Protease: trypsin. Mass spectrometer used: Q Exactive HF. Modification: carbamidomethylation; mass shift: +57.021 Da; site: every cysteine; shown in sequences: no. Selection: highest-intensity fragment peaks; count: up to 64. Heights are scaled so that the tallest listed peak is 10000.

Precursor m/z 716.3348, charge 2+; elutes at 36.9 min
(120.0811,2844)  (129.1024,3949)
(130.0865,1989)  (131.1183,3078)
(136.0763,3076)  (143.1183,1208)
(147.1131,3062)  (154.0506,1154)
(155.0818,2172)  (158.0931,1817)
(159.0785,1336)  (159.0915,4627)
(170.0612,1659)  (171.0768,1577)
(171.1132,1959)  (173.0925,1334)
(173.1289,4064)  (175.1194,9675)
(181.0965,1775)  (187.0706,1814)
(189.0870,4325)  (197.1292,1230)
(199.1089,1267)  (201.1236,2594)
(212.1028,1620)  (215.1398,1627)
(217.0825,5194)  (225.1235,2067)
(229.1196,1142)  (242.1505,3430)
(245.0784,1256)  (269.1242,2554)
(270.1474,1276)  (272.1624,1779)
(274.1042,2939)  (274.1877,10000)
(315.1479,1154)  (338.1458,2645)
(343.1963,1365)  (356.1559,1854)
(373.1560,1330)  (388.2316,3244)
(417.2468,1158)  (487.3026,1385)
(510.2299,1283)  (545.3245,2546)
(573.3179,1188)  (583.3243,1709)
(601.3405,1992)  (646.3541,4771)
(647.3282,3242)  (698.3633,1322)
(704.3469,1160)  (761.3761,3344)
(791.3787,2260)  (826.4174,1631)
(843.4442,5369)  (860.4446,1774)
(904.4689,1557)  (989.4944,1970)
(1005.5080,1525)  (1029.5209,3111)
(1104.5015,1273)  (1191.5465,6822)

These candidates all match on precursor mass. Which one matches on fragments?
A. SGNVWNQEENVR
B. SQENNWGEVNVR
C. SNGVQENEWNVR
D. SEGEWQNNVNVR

(D)
b and y ions matched to peaks: 3 for A, 4 for B, 3 for C and 9 for D.

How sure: 0.99
Fragment annotation: y1-NH3 (158.0931) | imm W (159.0915) | y1 (175.1194) | a2 (189.0870) | b2 (217.0825) | b3 (274.1042) | y2 (274.1877) | y3 (388.2316) | y4 (487.3026) | y5 (601.3405) | y6-NH3 (698.3633) | y7-NH3 (826.4174) | y7 (843.4442) | y8 (1029.5209)